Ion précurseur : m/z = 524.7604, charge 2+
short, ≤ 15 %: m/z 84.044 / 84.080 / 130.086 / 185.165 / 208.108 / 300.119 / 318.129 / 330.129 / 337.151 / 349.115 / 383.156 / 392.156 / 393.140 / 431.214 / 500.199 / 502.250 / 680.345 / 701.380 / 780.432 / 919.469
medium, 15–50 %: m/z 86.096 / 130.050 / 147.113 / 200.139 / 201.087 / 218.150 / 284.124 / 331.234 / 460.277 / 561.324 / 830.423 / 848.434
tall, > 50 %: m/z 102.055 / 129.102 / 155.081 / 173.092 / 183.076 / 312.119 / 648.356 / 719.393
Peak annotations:
* 147.11 = y1+
* 218.15 = y2+
* 331.23 = y3+
* 460.28 = y4+
* 561.32 = y5+
* 648.36 = y6+
* 719.39 = y7+
* 848.43 = y8+
* 919.47 = y9+
* 201.09 = b2+
* 330.13 = b3+
* 129.10 = y1-H2O+
* 130.09 = y1-NH3+
* 200.14 = y2-H2O+
* 701.38 = y7-H2O+
* 830.42 = y8-H2O+
* 183.08 = b2-H2O+
* 312.12 = b3-H2O+
* 383.16 = b4-H2O+
* 102.06 = a1+
* 173.09 = a2+
* 300.12 = internal STE-H2O
* 318.13 = internal STE
* 431.21 = internal STEL
* 84.04 = E-H2O immonium
* 84.08 = K-NH3 immonium
* 86.10 = L/I immonium
Peptide candidates:
#1 EAEASTELAK, confident, 99%
PTMs: none | Theoretical neutral mass: 1047.5084 Da | Mass error: -2.1 ppm | Bonds covered: 9 of 9 | Neutral mass: 1047.506 Da

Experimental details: Organism of origin: Prevotella intermedia ATCC 25611 = DSM 20706. Recorded for this sample: strain: ATCC 25611; medium: brain-heart infusion and tryptic soy broth with hemin, vitamin K and cysteine; time: 24 h growth. Peptides were produced with trypsin as the protease. The experiment used Orbitrap Fusion Lumos as its mass spectrometer.